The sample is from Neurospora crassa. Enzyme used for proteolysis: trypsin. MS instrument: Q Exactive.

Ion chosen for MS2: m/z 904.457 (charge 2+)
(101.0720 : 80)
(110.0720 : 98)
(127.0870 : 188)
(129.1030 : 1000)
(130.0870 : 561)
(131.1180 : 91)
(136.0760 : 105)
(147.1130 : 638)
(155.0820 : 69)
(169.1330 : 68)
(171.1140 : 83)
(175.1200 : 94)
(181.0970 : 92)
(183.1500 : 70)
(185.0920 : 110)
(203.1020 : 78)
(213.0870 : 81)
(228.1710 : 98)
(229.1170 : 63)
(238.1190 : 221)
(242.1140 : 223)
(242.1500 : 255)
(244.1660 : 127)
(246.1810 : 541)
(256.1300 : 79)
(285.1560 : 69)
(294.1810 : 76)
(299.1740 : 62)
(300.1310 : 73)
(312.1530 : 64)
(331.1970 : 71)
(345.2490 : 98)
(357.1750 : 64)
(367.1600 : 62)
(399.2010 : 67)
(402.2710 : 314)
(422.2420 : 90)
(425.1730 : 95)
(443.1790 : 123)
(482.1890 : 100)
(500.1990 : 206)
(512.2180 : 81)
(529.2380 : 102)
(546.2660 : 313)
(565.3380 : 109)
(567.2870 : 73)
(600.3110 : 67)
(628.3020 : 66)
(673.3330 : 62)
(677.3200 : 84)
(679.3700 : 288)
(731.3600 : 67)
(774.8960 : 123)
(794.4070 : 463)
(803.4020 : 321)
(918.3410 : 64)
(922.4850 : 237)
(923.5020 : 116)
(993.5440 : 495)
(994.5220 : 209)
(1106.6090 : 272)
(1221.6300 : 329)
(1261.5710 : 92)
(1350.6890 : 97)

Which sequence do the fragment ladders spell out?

At charge 2+, a precursor m/z of 904.457 gives a neutral mass of 1806.899 Da.

y series (read from the C-terminus; start 19.018, water plus a proton):
y1 147.1130: +128.0952 = K
y2 246.1810: +99.0680 = V
y3 345.2490: +99.0680 = V
y4 402.2710: +57.0220 = G
y5 565.3380: +163.0670 = Y
y6 679.3700: +114.0320 = N
y7 794.4070: +115.0370 = D
y8 922.4850: +128.0780 = K
y10 1106.6090: +184.1240 = tentatively A + L/I, order unknown
y11 1221.6300: +115.0210 = D
y12 1350.6890: +129.0590 = E
From the last y ion to the whole peptide (MH+): 457.22 = a gap, not read here

b ions, from the N-terminus, starting at a proton (1.007):
b2 203.1020: +202.0947 = tentatively A + M, or T + T, order unknown
b4 357.1750: +154.0730 = tentatively G + P, order unknown

The complement of y 1350.6890 lies 101.05 from b 357.1750: T

That gives (202.0947 Da)(154.0730 Da)TED(184.1240 Da)KDNYGVVK; these steps do not settle the rest.

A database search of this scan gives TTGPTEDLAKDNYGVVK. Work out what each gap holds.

202.0947 Da is TT, whose residues add up to 202.095.
154.0730 Da is GP, whose residues add up to 154.074.
184.1240 Da is LA, whose residues add up to 184.121.
Whole peptide: calculated 1806.900 Da, measured 1806.899.

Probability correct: 0.99
Labelled peaks: 147.11 [y1] | 246.18 [y2] | 345.25 [y3] | 402.27 [y4] | 565.34 [y5] | 679.37 [y6] | 794.41 [y7] | 922.49 [y8] | 993.54 [y9] | 1106.61 [y10] | 1221.63 [y11] | 1350.69 [y12] | 774.90 [y14^2+] | 803.40 [y15^2+] | 203.10 [b2] | 357.18 [b4] | 129.10 [y1-H2O] | 130.09 [y1-NH3] | 228.17 [y2-H2O] | 185.09 [b2-H2O] | 242.11 [b3-H2O] | 127.09 [internal GP-CO] | 155.08 [internal GP] | 229.12 [internal DL] | 238.12 [internal TGP-H2O] | 256.13 [internal TGP] | 443.18 [internal PTED] | 136.08 [immonium Y]